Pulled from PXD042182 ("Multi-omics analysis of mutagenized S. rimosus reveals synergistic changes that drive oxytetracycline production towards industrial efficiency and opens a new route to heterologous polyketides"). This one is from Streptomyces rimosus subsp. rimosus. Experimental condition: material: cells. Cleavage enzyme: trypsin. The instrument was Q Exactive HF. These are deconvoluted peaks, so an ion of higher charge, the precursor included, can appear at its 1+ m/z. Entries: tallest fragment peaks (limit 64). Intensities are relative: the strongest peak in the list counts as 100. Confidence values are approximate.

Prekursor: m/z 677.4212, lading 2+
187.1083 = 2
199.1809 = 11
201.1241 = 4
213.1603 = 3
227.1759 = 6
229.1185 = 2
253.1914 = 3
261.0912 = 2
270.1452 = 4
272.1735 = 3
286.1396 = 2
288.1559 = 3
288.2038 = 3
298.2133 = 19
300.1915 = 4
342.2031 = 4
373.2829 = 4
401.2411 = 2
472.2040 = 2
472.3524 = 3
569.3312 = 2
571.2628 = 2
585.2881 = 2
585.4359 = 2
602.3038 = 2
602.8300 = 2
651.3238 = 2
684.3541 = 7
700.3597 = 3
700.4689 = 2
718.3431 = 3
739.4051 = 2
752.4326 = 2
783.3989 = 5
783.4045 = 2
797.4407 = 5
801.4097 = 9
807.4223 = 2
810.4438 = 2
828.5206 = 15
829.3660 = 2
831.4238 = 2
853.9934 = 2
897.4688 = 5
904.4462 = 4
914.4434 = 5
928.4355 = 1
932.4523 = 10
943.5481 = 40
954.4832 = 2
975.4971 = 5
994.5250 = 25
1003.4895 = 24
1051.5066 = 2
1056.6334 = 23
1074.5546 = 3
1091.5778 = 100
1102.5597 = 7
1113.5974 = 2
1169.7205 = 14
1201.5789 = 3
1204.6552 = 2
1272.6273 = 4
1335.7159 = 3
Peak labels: int(LDG) at 286.1396 | b3 at 298.2133 | int(LLD) at 342.2031 | y3 at 373.2829 | y4 at 472.3524 | y5 at 585.4359 | y6 at 700.4689 | y8 at 828.5206 | y9 at 943.5481 | y10 at 1056.6334 | y11 at 1169.7205
Hits:
* AILLDGADIVLIK (0.99)
PTMs: none; Theoretical neutral mass: 1352.8279 Da; Matched intensity: 29%; Backbone bonds with an ion: 8 of 12; Taxon: Streptomyces rimosus; Precursor neutral mass: 1352.828 Da